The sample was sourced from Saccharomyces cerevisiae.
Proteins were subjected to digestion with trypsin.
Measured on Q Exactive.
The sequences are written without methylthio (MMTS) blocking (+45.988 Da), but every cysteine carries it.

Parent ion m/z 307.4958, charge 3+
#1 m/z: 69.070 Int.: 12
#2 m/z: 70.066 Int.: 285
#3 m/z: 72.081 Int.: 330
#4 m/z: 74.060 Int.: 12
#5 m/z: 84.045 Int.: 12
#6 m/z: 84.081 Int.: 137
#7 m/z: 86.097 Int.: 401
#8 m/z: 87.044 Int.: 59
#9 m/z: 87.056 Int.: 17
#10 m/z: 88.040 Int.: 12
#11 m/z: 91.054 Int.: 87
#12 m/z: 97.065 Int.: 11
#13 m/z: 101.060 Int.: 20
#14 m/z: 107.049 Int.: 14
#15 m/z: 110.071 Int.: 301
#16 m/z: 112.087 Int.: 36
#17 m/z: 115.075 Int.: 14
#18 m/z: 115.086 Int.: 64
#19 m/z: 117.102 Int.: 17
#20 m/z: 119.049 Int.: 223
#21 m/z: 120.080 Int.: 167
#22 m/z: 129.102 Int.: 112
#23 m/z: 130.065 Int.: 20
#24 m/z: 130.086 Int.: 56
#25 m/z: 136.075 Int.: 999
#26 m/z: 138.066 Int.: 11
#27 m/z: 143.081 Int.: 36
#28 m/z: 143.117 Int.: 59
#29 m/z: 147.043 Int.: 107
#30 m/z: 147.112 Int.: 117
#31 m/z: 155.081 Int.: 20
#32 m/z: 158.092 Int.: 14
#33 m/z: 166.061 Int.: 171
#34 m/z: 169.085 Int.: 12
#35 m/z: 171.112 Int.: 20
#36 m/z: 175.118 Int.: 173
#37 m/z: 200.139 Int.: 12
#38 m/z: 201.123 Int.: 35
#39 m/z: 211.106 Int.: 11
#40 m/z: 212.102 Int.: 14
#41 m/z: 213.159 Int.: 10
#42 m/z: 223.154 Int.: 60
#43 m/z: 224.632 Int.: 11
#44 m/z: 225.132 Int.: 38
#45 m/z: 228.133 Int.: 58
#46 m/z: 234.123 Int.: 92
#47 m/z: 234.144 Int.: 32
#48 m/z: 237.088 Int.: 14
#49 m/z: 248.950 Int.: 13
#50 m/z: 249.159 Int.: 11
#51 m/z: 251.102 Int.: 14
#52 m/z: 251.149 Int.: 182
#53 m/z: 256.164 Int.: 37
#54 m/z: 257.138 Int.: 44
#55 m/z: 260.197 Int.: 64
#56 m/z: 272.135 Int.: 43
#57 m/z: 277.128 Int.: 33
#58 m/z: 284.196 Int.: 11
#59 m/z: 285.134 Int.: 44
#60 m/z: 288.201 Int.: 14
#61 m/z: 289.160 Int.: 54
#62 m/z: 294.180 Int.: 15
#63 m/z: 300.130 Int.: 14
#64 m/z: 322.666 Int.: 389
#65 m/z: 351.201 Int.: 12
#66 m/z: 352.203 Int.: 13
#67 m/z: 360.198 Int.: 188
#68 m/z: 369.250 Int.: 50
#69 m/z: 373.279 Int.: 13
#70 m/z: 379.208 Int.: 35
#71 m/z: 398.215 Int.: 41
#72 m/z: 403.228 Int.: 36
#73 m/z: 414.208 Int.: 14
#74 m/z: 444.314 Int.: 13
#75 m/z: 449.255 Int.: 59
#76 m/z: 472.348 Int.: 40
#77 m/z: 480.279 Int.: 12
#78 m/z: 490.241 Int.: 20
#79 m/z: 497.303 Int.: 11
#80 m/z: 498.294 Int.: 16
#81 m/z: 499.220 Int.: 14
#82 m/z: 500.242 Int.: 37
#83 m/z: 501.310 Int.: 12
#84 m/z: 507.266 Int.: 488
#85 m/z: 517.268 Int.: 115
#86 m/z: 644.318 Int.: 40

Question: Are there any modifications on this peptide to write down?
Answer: None to report.

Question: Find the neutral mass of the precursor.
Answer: M = (m/z − 1.00728) × 3 = 919.466 Da.

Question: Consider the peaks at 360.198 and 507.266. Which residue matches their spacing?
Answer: A difference of 147.068 is observed; it matches phenylalanine (F), residue mass 147.068.

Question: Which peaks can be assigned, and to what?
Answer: 175.118 (y1), 289.160 (y2), 360.198 (y3), 507.266 (y4), 644.318 (y5), 322.666 (y5 2+), 379.208 (y6 2+), 414.208 (b3), 158.092 (y1-NH3), 272.135 (y2-NH3), 490.241 (y4-NH3), 249.159 (a2), 223.154 (int(IH-CO)), 251.149 (int(IH)), 257.138 (int(HF-CO)), 285.134 (int(HF)), 398.215 (int(IHF)), 86.097 (imm L/I), 87.056 (imm N), 110.071 (imm H), 112.087 (imm R-NH3), 120.080 (imm F), 136.075 (imm Y)

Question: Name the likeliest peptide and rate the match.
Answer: YIHFANR, 0.99

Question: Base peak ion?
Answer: m/z 136.075 is identified as imm Y, representing the immonium ion of tyrosine.

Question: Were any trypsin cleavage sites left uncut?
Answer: None were missed.

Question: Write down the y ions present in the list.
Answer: y1, y2, y3, y4, y5 and y6.

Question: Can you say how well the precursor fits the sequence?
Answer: Error -0.9 ppm vs. calculated m/z 307.4961.